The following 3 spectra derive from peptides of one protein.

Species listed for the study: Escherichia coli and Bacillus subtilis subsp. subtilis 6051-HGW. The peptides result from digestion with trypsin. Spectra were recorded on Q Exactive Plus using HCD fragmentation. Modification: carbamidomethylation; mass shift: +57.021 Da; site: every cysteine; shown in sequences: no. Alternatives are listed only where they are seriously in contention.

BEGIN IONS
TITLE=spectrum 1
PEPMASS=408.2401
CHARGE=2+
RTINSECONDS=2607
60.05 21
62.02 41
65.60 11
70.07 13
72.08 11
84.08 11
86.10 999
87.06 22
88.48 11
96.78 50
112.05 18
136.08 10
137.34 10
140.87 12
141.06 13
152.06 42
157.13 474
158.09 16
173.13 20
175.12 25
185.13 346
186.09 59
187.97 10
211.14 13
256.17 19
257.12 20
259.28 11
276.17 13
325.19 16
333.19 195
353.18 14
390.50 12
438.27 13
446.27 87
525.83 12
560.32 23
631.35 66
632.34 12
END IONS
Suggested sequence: LAANLGTR 99%
Peak identities:
86.10 → L/I immonium
87.06 → N immonium
157.13 → a2
158.09 → y1-NH3
175.12 → y1
185.13 → b2
186.09 → internal AN
256.17 → b3
257.12 → internal AAN
276.17 → y2
333.19 → y3
353.18 → b4-NH3
446.27 → y4
560.32 → y5
631.35 → y6

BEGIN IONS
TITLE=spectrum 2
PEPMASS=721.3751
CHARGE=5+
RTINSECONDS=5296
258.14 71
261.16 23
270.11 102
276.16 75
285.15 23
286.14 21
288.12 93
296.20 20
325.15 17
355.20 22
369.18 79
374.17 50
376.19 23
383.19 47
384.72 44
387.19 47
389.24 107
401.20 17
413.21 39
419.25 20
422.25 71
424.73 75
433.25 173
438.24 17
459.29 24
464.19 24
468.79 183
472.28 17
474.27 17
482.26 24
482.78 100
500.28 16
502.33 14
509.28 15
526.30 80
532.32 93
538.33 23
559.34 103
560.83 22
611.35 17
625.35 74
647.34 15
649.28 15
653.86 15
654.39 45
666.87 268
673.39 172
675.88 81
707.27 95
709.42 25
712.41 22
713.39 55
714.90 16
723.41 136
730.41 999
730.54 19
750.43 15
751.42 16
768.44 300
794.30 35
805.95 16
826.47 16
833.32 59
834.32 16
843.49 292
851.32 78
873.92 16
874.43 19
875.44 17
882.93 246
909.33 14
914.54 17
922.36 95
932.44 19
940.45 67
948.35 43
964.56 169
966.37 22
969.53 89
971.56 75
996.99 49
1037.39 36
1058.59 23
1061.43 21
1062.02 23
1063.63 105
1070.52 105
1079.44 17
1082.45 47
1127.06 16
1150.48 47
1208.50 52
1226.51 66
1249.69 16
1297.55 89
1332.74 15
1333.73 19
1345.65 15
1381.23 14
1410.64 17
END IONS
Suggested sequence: VANQLKNPVVGETIFIDPGHGDQDSGAIGNGLLEK 99%
Peak identities:
258.14 → y2-H2O
261.16 → internal IF
270.11 → internal DPG
276.16 → y2
285.15 → b3
286.14 → internal VGE
288.12 → internal GET
296.20 → internal PVV
376.19 → internal FID
383.19 → internal IDPG
384.72 → b7++
387.19 → internal VGET
389.24 → y3
401.20 → internal GETI
413.21 → b4
422.25 → y8++
424.73 → b8-NH3++
433.25 → b8++
464.19 → internal PGHGD
474.27 → b9-NH3++
482.26 → internal PVVGE
482.78 → b9++
502.33 → y4
509.28 → b5-NH3
526.30 → b5
532.32 → b10++
559.34 → y5
560.83 → b11++
625.35 → b12++
654.39 → b6
666.87 → b13-H2O++
673.39 → y6
675.88 → b13++
712.41 → y7-H2O
713.39 → y7-NH3
723.41 → b14-H2O++
730.41 → y7
750.43 → b7-H2O
751.42 → b7-NH3
768.44 → b7
805.95 → b15++
826.47 → y8-NH3
843.49 → y8
873.92 → y18-H2O++
874.43 → y18-NH3++
882.93 → y18++
914.54 → y9
940.45 → y19++
964.56 → b9
971.56 → y10
996.99 → y20++
1058.59 → y11
1062.02 → y21-NH3++
1063.63 → b10
1070.52 → y21++
1127.06 → y22++
1249.69 → b12
1332.74 → b13-H2O
1333.73 → b13-H2O isotope

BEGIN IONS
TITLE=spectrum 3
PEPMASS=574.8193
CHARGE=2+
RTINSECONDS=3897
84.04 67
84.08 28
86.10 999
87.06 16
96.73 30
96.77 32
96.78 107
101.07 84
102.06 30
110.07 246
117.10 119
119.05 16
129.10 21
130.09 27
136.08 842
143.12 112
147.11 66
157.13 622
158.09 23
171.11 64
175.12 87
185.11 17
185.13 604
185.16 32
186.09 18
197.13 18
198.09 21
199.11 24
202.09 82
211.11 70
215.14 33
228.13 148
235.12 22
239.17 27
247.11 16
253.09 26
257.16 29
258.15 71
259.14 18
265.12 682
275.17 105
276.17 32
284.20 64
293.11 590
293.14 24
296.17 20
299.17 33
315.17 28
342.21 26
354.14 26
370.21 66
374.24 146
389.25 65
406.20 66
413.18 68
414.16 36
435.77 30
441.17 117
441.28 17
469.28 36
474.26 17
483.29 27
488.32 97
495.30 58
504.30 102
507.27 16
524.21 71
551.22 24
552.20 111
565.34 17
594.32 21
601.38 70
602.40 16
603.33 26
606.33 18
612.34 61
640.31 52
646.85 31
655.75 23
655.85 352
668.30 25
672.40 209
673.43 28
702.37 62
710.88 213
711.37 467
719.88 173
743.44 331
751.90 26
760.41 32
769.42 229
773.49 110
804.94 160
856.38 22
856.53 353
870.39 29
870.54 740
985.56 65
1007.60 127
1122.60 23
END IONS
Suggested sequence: YELAANIVQK 99%
Peak identities:
84.04 → E-H2O immonium
84.08 → K-NH3 immonium
86.10 → L/I immonium
87.06 → N immonium
101.07 → Q immonium
102.06 → E immonium
129.10 → y1-H2O
130.09 → y1-NH3
136.08 → Y immonium
147.11 → y1
257.16 → y2-H2O
258.15 → y2-NH3
265.12 → a2
275.17 → y2
293.11 → b2
299.17 → internal ANI
370.21 → internal LAAN
374.24 → y3
406.20 → b3
672.40 → y6
743.44 → y7
856.53 → y8
985.56 → y9
Another precursor seems to contribute: LAVQSTDHPTALVLTR/3 at m/z 574.66, with y1 175.12, b2 185.13, y2 276.17, b3 284.20, y3 389.25, y4 488.32, y7 773.49, y8 870.54, y9 1007.60

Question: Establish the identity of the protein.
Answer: N-acetylmuramoyl-L-alanine amidase LytC (lytC, Q02114, Bacillus subtilis).

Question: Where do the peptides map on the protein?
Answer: YELAANIVQK (230-239), VANQLKNPVVGETIFIDPGHGDQDSGAIGNGLLEK (309-343), LAANLGTR (431-438).

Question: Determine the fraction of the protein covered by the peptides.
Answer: Sequence coverage: 53/496 residues, 11%.